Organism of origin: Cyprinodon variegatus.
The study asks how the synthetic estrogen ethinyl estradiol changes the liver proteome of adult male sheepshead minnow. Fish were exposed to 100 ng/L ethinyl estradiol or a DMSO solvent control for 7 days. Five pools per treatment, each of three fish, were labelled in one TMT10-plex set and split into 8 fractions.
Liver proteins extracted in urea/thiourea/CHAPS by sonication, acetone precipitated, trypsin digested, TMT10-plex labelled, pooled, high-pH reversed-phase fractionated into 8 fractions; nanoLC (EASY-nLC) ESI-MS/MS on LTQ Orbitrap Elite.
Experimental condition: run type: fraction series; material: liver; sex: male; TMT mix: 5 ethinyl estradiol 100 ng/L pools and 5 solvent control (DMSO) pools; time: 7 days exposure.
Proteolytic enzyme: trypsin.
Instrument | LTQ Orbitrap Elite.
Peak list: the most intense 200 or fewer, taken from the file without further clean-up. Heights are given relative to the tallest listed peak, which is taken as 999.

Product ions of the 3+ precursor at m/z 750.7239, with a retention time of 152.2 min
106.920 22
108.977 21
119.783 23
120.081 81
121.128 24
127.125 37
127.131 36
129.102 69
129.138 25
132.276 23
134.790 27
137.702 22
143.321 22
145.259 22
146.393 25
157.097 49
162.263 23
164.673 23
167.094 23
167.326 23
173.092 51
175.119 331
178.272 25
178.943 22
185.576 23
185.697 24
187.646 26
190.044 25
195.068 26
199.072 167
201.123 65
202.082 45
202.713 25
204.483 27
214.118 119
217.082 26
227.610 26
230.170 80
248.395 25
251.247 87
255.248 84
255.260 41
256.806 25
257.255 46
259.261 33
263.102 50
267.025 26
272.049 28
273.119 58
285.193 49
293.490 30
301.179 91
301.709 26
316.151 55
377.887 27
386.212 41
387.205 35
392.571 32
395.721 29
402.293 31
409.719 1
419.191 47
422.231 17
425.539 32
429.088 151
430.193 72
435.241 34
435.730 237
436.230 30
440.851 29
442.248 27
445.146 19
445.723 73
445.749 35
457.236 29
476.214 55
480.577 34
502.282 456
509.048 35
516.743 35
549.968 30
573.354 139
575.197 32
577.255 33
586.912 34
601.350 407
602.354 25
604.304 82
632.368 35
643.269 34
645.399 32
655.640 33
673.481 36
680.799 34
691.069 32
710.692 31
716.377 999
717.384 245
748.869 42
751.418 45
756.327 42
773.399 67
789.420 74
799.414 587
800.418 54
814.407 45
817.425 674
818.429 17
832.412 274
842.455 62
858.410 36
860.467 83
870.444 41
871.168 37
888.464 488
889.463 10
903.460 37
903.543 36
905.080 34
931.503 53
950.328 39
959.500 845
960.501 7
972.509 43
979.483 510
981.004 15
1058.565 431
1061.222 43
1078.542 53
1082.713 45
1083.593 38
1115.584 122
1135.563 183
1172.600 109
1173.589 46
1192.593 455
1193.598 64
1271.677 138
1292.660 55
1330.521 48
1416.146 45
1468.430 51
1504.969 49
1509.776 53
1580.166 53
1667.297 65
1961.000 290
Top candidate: [+229.1629]-GTGGVDTAAVGGVFDISNLDR, secure, 99%
Formula: C93[13C]4H157N26[15N]O34; Calculated mass: 2249.1491 Da; Error: +0.4 ppm; Bonds covered: 15 of 20; Protein match: Creatine kinase U-type, mitochondrial (A0A3Q2DYS4); Location: 353-373; Precursor neutral mass: 2249.150 Da; Order not shown by the fragments: G1-G3, D15-I16, S17-L19
Fragment annotation:
  716.377 b6
  959.500 b9
  817.425 b7
  799.414 b7-H2O
  979.483 y8
  888.464 b8
  502.282 b4
  1192.593 y11
  1058.565 b10
  601.350 b5
  175.119 y1
  1961.000 b19
  832.412 y7
  717.384 b6 13C
  1135.563 y10
  199.072 int. DT-H2O
  573.354 a5
  1271.677 b13
  1115.584 b11
  214.118 int. GGV
  1172.600 b12
  860.467 a8
  604.304 y5
  120.081 Imm-F
  230.170 tag ion
  430.193 int. DISN
  129.102 int. GV-CO
  201.123 int. IS
  1193.598 y11 13C
  273.119 y2-NH3
  316.151 int. VDT
  800.418 b7-H2O 13C
  1078.542 y9
  931.503 a9
  173.092 int. TA
  263.102 int. FD
  157.097 int. GV
  419.191 int. GVFD
  814.407 y7-H2O
  202.082 int. SN
  870.444 b8-H2O
  903.460 y18^2
  127.125 tag reporter
  127.131 tag reporter
  217.082 int. DT
  129.138 tag reporter
  602.354 b5 13C
  818.429 b7 13C
  889.463 b8 13C
  960.501 b9 13C